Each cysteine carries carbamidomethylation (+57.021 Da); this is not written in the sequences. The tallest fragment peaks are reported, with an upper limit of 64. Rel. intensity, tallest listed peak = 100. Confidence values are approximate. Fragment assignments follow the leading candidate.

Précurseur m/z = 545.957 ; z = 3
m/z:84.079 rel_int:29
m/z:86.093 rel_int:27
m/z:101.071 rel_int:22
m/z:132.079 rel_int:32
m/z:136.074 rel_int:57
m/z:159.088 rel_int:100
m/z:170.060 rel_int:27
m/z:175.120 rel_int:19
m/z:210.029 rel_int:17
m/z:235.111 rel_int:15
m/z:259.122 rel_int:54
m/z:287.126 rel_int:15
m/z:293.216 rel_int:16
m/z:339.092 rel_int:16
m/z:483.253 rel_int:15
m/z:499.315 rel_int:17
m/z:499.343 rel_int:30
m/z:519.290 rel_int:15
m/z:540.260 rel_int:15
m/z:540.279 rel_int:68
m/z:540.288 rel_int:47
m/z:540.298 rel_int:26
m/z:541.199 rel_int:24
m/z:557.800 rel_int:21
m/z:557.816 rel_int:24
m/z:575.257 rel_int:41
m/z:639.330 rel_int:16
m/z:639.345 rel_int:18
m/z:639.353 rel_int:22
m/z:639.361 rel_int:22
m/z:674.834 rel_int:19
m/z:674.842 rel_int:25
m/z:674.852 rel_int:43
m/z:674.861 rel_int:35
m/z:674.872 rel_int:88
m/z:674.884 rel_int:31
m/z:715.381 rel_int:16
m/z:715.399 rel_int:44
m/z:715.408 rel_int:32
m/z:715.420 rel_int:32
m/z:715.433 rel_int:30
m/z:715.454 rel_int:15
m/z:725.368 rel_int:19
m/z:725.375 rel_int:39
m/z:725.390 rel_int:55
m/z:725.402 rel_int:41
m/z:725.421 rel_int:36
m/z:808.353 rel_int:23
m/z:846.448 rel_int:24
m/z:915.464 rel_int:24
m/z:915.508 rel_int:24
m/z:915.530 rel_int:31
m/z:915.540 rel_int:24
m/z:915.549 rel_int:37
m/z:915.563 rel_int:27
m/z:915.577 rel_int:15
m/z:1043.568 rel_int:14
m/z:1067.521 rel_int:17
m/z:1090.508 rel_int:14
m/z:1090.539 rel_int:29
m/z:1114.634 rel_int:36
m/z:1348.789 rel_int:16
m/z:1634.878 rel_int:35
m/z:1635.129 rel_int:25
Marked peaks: 499.343 [y4]; 715.408 [y6 +TD]; 915.530 [y8 +SL]; 1043.568 [y9 +Q]; 1114.634 [y10 +A]; 557.816 [y10^2+]; 639.345 [y11^2+ +Y]; 674.861 [y12^2+ +A]; 725.390 [y13^2+ +T]; 808.353 [b7]; 575.257 [b5-H2O]; 540.279 [parent-NH3^3+]; 101.071 [immonium Q]; 136.074 [immonium Y]
Best hit: WTAYAQSLTDRPVK, near certain, 99%
Intensity explained: 26%; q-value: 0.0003; Protein: 5-methyltetrahydropteroyltriglutamate--homocysteine methyltransferase (metE, A0ABN8VG45); Location: 551-564; Measured neutral mass: 1634.849 Da

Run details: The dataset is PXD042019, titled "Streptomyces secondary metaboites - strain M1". The sample under study is from Streptomyces globisporus. Recorded for this sample: strain: M1 (rhizosphere isolate); material: mycelium (intracellular proteins); time: 3 days; extract: tryptic/Lys-C peptides of TCA-precipitated protein. Digestion of the proteins employed trypsin. Spectra were acquired on TripleTOF 5600.